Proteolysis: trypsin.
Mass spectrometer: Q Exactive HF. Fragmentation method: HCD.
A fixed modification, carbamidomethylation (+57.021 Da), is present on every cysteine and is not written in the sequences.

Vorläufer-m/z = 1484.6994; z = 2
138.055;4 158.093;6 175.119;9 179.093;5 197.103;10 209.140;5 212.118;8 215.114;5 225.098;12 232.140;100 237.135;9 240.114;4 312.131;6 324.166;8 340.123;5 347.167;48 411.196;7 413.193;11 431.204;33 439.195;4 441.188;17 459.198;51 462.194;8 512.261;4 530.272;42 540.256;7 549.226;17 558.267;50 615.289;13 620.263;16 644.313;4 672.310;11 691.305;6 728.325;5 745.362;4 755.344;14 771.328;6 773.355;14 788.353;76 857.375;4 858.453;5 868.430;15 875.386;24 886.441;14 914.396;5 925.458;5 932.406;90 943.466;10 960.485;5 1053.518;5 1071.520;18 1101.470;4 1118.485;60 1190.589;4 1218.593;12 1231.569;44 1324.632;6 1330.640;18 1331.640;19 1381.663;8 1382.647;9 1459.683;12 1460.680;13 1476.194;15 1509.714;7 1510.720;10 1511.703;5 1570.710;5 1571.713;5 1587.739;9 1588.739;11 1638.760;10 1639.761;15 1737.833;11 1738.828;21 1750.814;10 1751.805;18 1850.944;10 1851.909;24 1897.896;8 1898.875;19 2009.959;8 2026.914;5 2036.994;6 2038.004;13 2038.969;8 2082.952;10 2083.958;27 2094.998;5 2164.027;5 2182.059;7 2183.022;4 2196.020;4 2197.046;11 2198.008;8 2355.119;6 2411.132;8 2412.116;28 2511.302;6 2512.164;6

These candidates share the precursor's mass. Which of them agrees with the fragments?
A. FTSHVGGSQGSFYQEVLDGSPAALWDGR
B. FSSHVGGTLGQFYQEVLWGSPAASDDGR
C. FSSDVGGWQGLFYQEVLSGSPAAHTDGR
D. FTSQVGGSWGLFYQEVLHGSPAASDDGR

It is B, FSSHVGGTLGQFYQEVLWGSPAASDDGR. Matches (b and y ions) = 7 for A, 33 for B, 3 for C and 11 for D.

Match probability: 99%
Ions assigned: [(158.093, "y1-NH3"), (175.119, "y1"), (197.103, "internal SH-CO"), (209.140, "internal HV-CO"), (215.114, "y2-NH3"), (225.098, "internal SH"), (232.140, "y2"), (237.135, "internal HV"), (312.131, "internal SSH"), (324.166, "internal SHV"), (347.167, "y3"), (411.196, "internal SSHV"), (431.204, "a4"), (439.195, "internal QFY"), (441.188, "b4-H2O"), (459.198, "b4"), (462.194, "y4"), (530.272, "a5"), (540.256, "b5-H2O"), (549.226, "y5"), (558.267, "b5"), (615.289, "b6"), (620.263, "y6"), (644.313, "a7"), (672.310, "b7"), (691.305, "y7"), (745.362, "a8"), (755.344, "b8-H2O"), (771.328, "y8-NH3"), (773.355, "b8"), (788.353, "y8"), (857.375, "y9-H2O"), (858.453, "a9"), (868.430, "b9-H2O"), (875.386, "y9"), (886.441, "b9"), (914.396, "y10-H2O"), (925.458, "b10-H2O"), (932.406, "y10"), (943.466, "b10"), (1053.518, "b11-H2O"), (1071.520, "b11"), (1118.485, "y11"), (1190.589, "a12"), (1218.593, "b12"), (1231.569, "y12"), (1330.640, "y13"), (1331.640, "y13+i"), (1381.663, "b13"), (1459.683, "y14"), (1460.680, "y14+i"), (1476.194, "precursor-NH3(2+)"), (1509.714, "b14"), (1510.720, "b14+i"), (1570.710, "y15-NH3"), (1571.713, "y15-NH3+i"), (1587.739, "y15"), (1588.739, "y15+i"), (1638.760, "b15"), (1639.761, "b15+i"), (1737.833, "b16"), (1738.828, "b16+i"), (1750.814, "y16"), (1751.805, "y16+i"), (2036.994, "b18"), (2038.004, "b18+i"), (2082.952, "y19"), (2164.027, "b20-NH3"), (2196.020, "y20"), (2411.132, "y23")]